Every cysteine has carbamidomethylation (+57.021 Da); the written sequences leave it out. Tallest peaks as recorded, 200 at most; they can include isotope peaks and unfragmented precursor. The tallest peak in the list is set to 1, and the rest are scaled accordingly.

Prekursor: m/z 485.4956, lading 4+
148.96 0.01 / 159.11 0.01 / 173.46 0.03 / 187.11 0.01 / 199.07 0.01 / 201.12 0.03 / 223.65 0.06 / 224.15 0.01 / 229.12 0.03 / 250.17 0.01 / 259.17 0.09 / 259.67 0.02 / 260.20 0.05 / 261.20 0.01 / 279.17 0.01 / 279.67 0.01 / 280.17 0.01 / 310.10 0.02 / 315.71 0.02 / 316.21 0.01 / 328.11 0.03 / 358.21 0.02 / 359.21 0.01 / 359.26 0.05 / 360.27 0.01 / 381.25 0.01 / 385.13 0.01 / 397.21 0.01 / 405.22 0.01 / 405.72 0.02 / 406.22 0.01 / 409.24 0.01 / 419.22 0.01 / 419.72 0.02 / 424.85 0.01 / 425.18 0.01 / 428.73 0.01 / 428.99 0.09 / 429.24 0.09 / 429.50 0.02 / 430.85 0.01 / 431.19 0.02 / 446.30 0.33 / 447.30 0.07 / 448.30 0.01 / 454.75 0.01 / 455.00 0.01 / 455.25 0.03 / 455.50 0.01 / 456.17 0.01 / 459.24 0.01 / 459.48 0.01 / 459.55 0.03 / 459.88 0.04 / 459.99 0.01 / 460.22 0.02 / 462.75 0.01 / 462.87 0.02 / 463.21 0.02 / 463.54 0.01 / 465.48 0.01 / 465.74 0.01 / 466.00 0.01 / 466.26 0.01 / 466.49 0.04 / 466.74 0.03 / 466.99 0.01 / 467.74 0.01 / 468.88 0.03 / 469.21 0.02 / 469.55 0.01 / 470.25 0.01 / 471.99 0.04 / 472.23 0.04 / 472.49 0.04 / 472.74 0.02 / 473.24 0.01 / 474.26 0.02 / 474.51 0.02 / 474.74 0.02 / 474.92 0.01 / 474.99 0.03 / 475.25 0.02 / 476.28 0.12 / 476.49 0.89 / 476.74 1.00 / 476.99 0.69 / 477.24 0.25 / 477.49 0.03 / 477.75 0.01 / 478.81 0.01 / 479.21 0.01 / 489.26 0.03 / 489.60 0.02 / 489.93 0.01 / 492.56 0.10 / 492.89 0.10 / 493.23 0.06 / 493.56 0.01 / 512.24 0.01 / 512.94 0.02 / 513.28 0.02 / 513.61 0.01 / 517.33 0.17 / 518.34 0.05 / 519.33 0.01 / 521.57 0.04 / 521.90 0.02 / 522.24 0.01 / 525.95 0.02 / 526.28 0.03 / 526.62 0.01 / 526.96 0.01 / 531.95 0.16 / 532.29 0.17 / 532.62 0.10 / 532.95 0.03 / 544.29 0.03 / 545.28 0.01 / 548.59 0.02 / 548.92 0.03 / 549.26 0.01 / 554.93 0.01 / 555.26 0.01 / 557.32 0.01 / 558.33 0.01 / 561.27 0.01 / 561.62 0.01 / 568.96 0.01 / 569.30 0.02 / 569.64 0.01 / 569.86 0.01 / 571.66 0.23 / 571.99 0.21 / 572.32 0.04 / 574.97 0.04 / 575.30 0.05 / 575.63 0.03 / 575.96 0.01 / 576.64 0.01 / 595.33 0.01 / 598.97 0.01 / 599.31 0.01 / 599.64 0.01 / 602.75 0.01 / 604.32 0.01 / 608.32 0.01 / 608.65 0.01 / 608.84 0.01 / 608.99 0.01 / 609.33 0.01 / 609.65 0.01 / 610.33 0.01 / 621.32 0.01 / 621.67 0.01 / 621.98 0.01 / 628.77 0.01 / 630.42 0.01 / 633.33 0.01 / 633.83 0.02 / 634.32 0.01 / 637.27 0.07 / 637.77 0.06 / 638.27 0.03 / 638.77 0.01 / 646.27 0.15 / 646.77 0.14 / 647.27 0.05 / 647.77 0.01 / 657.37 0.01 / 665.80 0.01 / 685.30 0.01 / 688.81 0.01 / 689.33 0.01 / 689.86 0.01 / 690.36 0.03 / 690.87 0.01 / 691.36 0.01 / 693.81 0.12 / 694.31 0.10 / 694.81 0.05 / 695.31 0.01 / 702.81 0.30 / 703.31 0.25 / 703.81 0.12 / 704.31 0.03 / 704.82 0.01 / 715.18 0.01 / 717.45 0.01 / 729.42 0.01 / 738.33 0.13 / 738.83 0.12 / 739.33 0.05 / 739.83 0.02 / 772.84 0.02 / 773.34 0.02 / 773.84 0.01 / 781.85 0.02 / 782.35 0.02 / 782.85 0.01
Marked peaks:
260.20 → y2
359.26 → y3
446.30 → y4
223.65 → y4^2
517.33 → y5
259.17 → y5^2
630.42 → y6
315.71 → y6^2
717.45 → y7
608.32 → y11^2
489.26 → y13^3
512.94 → y14^3
531.95 → y15^3
574.97 → y16^3
250.17 → y5-H2O^2
199.07 → b2-H2O
328.11 → b3-H2O
385.13 → b4-H2O
456.17 → b5-H2O
646.27 → b12-H2O^2
702.81 → b13-H2O^2
738.33 → b14-H2O^2
781.85 → b15-H2O^2
224.15 → y4^2+i
259.67 → y5^2+i
261.20 → y2+i
316.21 → y6^2+i
360.27 → y3+i
447.30 → y4+i
448.30 → y4+2i
489.60 → y13^3+i
489.93 → y13^3+2i
513.28 → y14^3+i
513.61 → y14^3+2i
518.34 → y5+i
532.29 → y15^3+i
532.62 → y15^3+2i
532.95 → y15^3+3i
575.30 → y16^3+i
575.63 → y16^3+2i
575.96 → y16^3+3i
646.77 → b12-H2O^2+i
647.27 → b12-H2O^2+2i
647.77 → b12-H2O^2+3i
703.31 → b13-H2O^2+i
703.81 → b13-H2O^2+2i
704.31 → b13-H2O^2+3i
738.83 → b14-H2O^2+i
739.33 → b14-H2O^2+2i
739.83 → b14-H2O^2+3i
Possible sequences:
1) ESEGALHEHMTSLASVLK	very strong, 99%
Modifications: none
Molecular formula: C82H135N23O29S
Theoretical neutral mass: 1937.9517 Da
Precursor error: +0.8 ppm
Intensity explained: 34%
Cleavages seen: 11 of 17
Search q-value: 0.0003
Protein match: E3 ubiquitin-protein ligase ARIH2 (Arih2, Q9Z1K6)
Residues: 67-84
Protein's organism: Mus musculus
Neutral mass: 1937.953 Da

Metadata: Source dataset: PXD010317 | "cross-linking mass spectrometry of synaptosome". Derived from Mus musculus. The digest was prepared with trypsin. The mass spectrometer used was LTQ Orbitrap Elite, with CID as the fragmentation method.